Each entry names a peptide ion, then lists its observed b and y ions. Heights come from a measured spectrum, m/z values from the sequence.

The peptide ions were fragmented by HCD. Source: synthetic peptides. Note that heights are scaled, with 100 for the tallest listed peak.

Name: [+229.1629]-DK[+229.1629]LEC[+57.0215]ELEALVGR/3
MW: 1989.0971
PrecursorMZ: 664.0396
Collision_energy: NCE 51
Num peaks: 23
175.119 91 y1
232.140 33 y2
331.209 20 y3
345.197 77 b1
351.731 20 b2²⁺
408.273 19 b3²⁺
444.293 16 y4
472.794 56 b4²⁺
515.330 53 y5
552.810 41 b5²⁺
617.331 100 b6²⁺
644.373 17 y6
673.873 20 b7²⁺
702.455 7 b2
738.394 10 b8²⁺
757.457 22 y7
815.539 4 b3
886.499 5 y8
944.582 5 b4
1046.530 9 y9
1175.573 5 y10
1233.655 5 b6
1288.657 3 y11

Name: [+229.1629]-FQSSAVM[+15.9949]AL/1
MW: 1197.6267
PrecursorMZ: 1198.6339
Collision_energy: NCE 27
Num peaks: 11
350.174 2 y3
377.239 11 b1
449.243 1 y4
505.297 26 b2
592.329 18 b3
679.361 26 b4
750.398 59 b5
822.403 4 y8
849.467 100 b6
996.502 36 b7
1067.539 33 b8

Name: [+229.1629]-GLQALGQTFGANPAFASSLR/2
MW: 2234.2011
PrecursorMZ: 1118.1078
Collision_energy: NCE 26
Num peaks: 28
175.119 39 y1
287.192 10 b1
288.203 7 y2
375.235 8 y3
400.276 39 b2
462.267 21 y4
528.334 46 b3
533.304 28 y5
599.371 63 b4
680.373 13 y6
712.456 100 b5
769.477 23 b6
848.462 65 y8
897.536 40 b7
918.474 4 y18²⁺
962.505 22 y9
975.016 5 y19²⁺
998.583 29 b8
1033.542 5 y10
1090.564 40 y11
1145.652 28 b9
1202.673 8 b10
1237.632 18 y12
1273.710 17 b11
1338.680 25 y13
1387.753 27 b12
1523.760 32 y15
1636.844 8 y16

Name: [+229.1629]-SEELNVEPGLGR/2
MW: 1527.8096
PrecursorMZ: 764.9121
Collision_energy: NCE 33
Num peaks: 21
175.119 19 y1
232.140 6 y2
317.202 11 b1
345.224 1 y3
402.246 3 y4
446.245 18 b2
499.299 100 y5
575.287 26 b3
628.341 9 y6
688.371 17 b4
727.410 6 y7
802.414 40 b5
841.453 10 y8
901.483 28 b6
954.537 15 y9
1030.525 60 b7
1083.579 11 y10
1184.600 3 b9
1212.622 6 y11
1297.684 2 b10
1354.705 9 b11

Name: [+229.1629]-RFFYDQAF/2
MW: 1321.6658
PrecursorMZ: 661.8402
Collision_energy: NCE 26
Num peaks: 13
166.086 5 y1
237.123 4 y2
365.182 2 y3
386.271 1 b1
422.239 2 b4²⁺
479.753 100 b5²⁺
543.782 32 b6²⁺
579.301 49 b7²⁺
680.408 2 b3
843.471 2 b4
958.498 11 b5
1086.557 7 b6
1157.594 4 b7

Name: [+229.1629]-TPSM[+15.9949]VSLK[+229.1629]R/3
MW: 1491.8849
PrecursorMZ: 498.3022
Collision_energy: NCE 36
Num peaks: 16
175.119 100 y1
266.692 6 y2²⁺
323.234 18 y3²⁺
331.218 100 b1
366.750 12 y4²⁺
416.284 24 y5²⁺
428.271 2 b2
515.303 16 b3
533.318 2 y7²⁺
581.844 47 y8²⁺
659.894 22 b8²⁺
662.338 29 b4
732.493 8 y4
761.406 4 b5
831.561 4 y5
848.439 4 b6

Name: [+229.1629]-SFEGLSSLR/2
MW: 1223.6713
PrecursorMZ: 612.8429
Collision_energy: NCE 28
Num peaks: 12
175.119 100 y1
317.202 26 b1
464.271 12 b2
593.313 56 b3
632.373 62 y6
650.335 17 b4
761.415 16 y7
763.419 33 b5
850.451 22 b6
908.484 25 y8
937.483 41 b7
1050.567 43 b8

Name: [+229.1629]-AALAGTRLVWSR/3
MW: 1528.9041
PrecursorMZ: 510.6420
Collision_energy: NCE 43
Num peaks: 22
175.119 100 y1
262.151 22 y2
301.207 38 b1
372.244 86 b2
408.746 3 y6²⁺
435.772 47 b7²⁺
448.230 38 y3
459.269 3 y7²⁺
485.328 73 b3
487.780 3 y8²⁺
492.314 18 b8²⁺
523.299 4 y9²⁺
541.848 18 b9²⁺
547.299 31 y4
556.366 28 b4
579.841 5 y10²⁺
613.387 21 b5
615.359 9 y11²⁺
634.887 4 b10²⁺
660.383 27 y5
678.404 7 b11²⁺
714.435 6 b6

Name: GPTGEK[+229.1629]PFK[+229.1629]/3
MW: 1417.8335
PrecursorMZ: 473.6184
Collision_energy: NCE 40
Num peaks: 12
155.081 36 b2
256.129 8 b3
310.702 6 y3²⁺
313.151 2 b4
376.276 73 y1
489.331 31 y4²⁺
523.344 39 y2
553.852 7 y5²⁺
582.363 31 y6²⁺
620.397 100 y3
632.887 31 y7²⁺
799.451 2 b6